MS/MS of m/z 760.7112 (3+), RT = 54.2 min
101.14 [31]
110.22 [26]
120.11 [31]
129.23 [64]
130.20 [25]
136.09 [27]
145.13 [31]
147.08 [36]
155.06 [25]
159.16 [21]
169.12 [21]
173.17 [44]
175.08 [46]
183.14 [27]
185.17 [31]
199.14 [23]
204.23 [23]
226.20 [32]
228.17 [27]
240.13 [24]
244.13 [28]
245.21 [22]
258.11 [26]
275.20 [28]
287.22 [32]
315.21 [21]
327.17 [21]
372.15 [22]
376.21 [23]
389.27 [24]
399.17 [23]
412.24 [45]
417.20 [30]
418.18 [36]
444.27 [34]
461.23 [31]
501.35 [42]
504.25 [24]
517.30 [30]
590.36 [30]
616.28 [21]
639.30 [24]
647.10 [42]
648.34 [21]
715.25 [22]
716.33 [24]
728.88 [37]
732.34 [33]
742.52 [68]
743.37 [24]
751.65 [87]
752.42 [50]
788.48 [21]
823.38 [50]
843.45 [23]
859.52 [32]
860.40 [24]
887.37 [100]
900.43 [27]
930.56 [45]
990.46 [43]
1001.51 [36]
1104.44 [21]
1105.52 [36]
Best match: TAQPGDHILVM[Oxidation]SNGGFGGIHQK (fairly high)
Modified residues: oxidation on M11
Molecular formula: C98H154N30O31S
Monoisotopic mass: 2279.1117 Da
Intensity explained: 22%
Bonds covered: 10 of 21
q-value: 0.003
Residues the ladder does not order: T1-A2, P4-V10, S12-N13, G15-F16, G17-I19
Assigned peaks:
147.08  y1
275.20  y2
412.24  y3
639.30  y6
843.45  y8
900.43  y9
417.20  y12^3
990.46  y19^2
173.17  b2
590.36  b11^2
258.11  y2-NH3
155.06  b2-H2O
145.13  a2
110.22  imm(H)
120.11  imm(F)

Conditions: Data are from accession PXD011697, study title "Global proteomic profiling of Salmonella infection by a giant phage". The analysed material came from Salmonella phage SPN3US. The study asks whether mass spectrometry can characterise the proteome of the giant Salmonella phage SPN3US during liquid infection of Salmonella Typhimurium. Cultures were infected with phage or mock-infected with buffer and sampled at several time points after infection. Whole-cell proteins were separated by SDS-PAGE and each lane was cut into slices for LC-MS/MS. The sample: material: cells; medium: M9CA medium with glucose. Proteins were subjected to digestion with trypsin. MS instrument: Orbitrap Fusion Lumos. Fragments were measured at unit resolution, so match them within 0.5 m/z.